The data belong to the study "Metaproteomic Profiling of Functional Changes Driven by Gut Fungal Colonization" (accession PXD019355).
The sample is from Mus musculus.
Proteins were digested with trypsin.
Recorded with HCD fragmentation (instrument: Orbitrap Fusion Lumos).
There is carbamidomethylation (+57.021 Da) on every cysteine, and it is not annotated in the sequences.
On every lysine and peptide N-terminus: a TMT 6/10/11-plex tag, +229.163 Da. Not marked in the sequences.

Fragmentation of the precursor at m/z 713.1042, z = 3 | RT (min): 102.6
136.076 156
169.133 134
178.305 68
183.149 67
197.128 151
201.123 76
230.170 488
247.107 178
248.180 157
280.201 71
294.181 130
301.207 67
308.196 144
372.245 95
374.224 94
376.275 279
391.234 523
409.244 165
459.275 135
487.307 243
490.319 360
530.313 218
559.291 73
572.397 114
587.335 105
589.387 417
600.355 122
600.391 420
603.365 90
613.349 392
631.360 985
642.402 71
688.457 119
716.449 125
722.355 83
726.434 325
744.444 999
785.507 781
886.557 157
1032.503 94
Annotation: 744.444 b6 | 631.360 b5 | 785.507 y5 | 230.170 intact tag | 589.387 y3 | 613.349 b5-H2O | 490.319 y2 | 726.434 b6-H2O | 376.275 y1 | 530.313 b4 | 409.244 TLPP internal | 886.557 y6 | 197.128 PV internal | 308.196 LPP internal | 459.275 b3 | 169.133 PV-CO internal | 716.449 a6 | 688.457 y4 | 372.245 b2 | 603.365 a5 | 201.123 TV internal | 301.207 b1
Peptide call: AASATLPPITVTPVVNK
Confidence in the match: near certain
Lower-ranked matches: none found
Formula: C92[13C]8H171N21[15N]2O27 | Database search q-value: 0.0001